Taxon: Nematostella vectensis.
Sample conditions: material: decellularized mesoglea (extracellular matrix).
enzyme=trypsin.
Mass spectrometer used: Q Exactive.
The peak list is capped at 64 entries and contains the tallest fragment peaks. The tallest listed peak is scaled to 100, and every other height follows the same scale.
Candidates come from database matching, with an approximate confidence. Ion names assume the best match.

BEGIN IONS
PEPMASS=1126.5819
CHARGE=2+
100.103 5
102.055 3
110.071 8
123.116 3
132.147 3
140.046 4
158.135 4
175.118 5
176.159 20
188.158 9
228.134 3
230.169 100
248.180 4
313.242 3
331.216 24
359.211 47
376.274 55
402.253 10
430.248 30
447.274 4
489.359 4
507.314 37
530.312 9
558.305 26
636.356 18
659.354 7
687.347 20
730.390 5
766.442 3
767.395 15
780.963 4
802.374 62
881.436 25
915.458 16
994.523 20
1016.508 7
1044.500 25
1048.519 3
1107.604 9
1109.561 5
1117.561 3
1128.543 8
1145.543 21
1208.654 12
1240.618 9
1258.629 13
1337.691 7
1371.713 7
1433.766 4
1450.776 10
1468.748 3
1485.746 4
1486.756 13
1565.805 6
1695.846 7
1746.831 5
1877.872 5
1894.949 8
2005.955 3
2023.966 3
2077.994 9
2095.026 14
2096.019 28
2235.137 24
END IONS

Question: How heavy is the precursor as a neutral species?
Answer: (m/z − 1.00728) × 2 = 2251.149 Da.

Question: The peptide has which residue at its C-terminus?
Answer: Lysine (K)

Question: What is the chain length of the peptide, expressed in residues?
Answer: A total of 15 residues.

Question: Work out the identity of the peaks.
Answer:
376.274: y1
507.314: y2
636.356: y3
767.395: y4
881.436: y5
994.523: y6
1107.604: y7
1208.654: y8
1337.691: y9
1450.776: y10
1565.805: y11
359.211: b1
430.248: b2
558.305: b3
687.347: b4
802.374: b5
915.458: b6
1044.500: b7
1145.543: b8
1258.629: b9
1371.713: b10
1485.746: b11
1240.618: b9-H2O
331.216: a1
402.253: a2
530.312: a3
659.354: a4
1016.508: a7
1117.561: parent-H2O²⁺
228.134: int. LN
102.055: immonium E
230.169: tag ion

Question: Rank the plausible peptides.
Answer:
1. [TMT6plex]-EAQEDLETLLNMEMK[TMT6plex] | firm